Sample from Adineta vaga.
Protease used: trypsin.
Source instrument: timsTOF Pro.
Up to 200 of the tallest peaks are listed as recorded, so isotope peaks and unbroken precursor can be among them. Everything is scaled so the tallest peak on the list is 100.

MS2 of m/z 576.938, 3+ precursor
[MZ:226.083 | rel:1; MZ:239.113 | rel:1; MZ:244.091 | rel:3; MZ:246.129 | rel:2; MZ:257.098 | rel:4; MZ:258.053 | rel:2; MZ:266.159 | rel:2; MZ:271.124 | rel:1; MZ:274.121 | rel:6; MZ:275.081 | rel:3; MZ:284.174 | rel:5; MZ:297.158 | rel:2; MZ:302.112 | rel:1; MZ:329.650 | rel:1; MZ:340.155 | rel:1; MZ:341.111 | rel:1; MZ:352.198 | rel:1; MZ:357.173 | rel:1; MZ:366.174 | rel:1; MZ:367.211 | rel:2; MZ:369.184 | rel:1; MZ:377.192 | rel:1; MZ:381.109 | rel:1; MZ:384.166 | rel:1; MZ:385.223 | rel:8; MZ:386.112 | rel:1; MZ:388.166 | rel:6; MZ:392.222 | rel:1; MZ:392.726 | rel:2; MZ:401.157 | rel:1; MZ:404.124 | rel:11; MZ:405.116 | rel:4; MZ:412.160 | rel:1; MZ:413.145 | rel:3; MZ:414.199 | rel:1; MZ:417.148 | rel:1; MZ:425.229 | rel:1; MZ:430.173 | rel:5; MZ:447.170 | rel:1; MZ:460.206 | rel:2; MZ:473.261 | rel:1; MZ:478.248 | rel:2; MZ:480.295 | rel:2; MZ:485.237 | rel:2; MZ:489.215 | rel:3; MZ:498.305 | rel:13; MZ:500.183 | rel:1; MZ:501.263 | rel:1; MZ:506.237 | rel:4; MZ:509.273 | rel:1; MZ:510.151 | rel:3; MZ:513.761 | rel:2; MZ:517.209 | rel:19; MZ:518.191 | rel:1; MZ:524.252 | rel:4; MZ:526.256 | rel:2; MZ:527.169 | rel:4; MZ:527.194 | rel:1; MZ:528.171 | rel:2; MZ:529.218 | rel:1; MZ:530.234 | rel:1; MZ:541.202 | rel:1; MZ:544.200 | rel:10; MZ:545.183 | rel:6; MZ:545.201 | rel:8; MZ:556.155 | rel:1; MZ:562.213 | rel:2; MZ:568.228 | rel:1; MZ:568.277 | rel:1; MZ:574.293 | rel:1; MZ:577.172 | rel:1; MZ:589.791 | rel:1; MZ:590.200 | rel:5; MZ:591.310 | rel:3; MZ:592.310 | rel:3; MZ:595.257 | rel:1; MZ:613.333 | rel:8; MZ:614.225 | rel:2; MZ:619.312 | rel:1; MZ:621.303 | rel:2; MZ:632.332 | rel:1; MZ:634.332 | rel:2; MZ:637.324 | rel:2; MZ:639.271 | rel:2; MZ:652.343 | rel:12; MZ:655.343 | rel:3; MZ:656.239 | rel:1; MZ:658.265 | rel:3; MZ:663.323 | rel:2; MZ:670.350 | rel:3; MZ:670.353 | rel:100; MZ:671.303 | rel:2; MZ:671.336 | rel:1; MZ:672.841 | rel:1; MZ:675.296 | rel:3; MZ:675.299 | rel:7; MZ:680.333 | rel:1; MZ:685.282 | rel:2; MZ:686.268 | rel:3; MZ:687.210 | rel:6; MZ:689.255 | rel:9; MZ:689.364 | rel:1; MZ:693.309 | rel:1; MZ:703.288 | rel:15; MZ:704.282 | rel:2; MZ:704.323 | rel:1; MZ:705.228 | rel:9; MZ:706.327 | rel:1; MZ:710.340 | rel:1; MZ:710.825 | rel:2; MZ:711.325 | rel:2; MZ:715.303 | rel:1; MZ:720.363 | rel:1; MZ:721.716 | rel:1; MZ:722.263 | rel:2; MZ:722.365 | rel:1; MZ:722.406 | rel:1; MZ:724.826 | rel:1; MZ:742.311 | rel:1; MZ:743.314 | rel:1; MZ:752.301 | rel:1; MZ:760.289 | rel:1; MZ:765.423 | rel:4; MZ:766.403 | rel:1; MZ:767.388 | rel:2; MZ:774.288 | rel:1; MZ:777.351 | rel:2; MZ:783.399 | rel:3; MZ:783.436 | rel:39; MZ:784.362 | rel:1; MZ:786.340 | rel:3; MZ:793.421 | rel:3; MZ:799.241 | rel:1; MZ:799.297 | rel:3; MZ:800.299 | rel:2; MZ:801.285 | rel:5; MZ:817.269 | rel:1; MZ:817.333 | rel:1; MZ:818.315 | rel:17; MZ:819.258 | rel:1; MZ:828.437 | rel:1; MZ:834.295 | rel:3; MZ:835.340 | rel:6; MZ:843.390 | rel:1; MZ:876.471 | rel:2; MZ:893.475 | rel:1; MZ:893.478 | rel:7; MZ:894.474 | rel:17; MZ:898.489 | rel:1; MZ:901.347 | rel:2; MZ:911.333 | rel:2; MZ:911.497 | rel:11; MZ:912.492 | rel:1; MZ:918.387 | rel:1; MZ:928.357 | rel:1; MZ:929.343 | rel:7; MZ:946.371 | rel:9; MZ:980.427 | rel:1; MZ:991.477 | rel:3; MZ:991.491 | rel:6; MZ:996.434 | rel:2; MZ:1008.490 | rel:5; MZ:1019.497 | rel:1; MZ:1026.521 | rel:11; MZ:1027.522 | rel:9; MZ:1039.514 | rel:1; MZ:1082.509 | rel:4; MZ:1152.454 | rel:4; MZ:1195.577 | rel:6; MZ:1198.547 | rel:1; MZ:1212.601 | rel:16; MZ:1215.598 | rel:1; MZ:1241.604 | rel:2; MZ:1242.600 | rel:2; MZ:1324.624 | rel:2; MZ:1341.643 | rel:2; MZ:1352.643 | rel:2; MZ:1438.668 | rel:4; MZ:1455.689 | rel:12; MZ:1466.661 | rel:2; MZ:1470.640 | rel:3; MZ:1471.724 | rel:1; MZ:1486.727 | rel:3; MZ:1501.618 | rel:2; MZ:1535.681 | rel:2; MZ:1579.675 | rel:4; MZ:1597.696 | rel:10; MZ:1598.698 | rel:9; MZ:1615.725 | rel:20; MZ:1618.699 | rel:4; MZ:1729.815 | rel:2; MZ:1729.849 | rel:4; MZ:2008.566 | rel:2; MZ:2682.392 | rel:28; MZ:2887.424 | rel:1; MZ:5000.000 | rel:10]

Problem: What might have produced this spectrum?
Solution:
  IC[+57.0215]NEWDQLGDLTHK 99%

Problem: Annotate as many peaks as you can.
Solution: y2 at 284.174, y3 at 385.223, y4 at 498.305, y5 at 613.333, y6 at 670.353, y7 at 783.436, y7++ at 392.222, y8 at 911.497, y9 at 1026.521, y9++ at 513.761, y10 at 1212.601, y11 at 1341.643, y12 at 1455.689, y13 at 1615.725, b2 at 274.121, b3 at 388.166, b4 at 517.209, b5 at 703.288, b6 at 818.315, b7 at 946.371, y3-H2O at 367.211, y4-H2O at 480.295, y6-H2O at 652.343, y7-H2O at 765.423, y7-NH3 at 766.403, y8-H2O at 893.478, y8-NH3 at 894.474, y10-NH3 at 1195.577, y11-NH3 at 1324.624, y12-NH3 at 1438.668, y13-H2O at 1597.696, b4-NH3 at 500.183, b5-H2O at 685.282, b5-NH3 at 686.268, b6-NH3 at 801.285, b7-H2O at 928.357, b7-NH3 at 929.343, a2 at 246.129, a4 at 489.215, a5 at 675.296, internal-NE-H2O at 226.083, internal-TH at 239.113, internal-NE at 244.091, internal-C[+57.0215]N at 275.081, internal-WD at 302.112, internal-LTH at 352.198, internal-C[+57.0215]NE-H2O at 386.112, internal-C[+57.0215]NE at 404.124, internal-NEW-H2O at 412.160, internal-DQLG at 414.199, internal-NEW at 430.173, internal-NEWD at 545.201, internal-C[+57.0215]NEW at 590.200, y8 M+1 at 912.492, y9 M+1 at 1027.522, y13-H2O M+1 at 1598.698

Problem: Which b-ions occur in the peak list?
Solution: b2, b3, b4, b5, b6 and b7.

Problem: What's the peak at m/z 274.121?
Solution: The ion b2 accounts for m/z 274.121: the first 2 residues (IC), charge 1+.

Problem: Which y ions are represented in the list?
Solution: y2, y3, y4, y5, y6, y7, y8, y9, y10, y11, y12 and y13.

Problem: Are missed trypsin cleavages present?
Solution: Missed sites: 0.